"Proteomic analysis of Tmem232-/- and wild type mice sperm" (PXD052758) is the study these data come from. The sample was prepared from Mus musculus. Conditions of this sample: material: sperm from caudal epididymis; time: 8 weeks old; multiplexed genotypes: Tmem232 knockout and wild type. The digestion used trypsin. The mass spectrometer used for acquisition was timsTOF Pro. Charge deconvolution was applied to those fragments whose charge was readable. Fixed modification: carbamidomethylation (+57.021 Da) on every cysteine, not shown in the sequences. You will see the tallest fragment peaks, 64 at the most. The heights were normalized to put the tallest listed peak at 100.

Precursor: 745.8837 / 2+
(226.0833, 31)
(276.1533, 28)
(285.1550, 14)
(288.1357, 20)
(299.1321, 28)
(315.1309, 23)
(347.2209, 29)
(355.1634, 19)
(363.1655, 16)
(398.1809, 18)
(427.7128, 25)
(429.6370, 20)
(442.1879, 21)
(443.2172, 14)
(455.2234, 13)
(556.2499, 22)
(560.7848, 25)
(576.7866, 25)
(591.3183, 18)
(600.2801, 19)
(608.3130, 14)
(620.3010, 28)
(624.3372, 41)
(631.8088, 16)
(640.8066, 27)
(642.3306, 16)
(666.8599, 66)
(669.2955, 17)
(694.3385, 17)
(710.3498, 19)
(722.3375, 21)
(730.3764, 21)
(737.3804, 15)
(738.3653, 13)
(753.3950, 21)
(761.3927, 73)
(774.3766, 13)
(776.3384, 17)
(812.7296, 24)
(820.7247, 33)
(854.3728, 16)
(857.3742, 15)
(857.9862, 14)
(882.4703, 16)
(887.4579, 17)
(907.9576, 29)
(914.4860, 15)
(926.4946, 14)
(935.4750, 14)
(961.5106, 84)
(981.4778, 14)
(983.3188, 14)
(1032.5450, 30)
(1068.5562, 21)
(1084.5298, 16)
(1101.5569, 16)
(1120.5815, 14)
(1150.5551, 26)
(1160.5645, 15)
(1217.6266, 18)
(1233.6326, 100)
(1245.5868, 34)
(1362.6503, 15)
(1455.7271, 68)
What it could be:
1. SAVNSASIHNYLSK, 99%
Elemental formula: C64H103N19O22
Monoisotopic mass: 1489.7525 Da
Intensity explained: 35%
From protein: Neuroblastoma amplified sequence (Nbas, E9Q411)
Location: 563-576
Protein's organism: Mus musculus
Peak labels: [(285.1550, "internal AVN"), (355.1634, "b4-NH3"), (442.1879, "b5-NH3"), (608.3130, "y11-H2O^2"), (620.3010, "b12-H2O^2"), (624.3372, "y5"), (666.8599, "y12^2"), (730.3764, "b8"), (737.3804, "parent-NH3^2"), (761.3927, "y6"), (961.5106, "y8"), (981.4778, "b10"), (1032.5450, "y9"), (1101.5569, "y10-H2O"), (1233.6326, "y11")]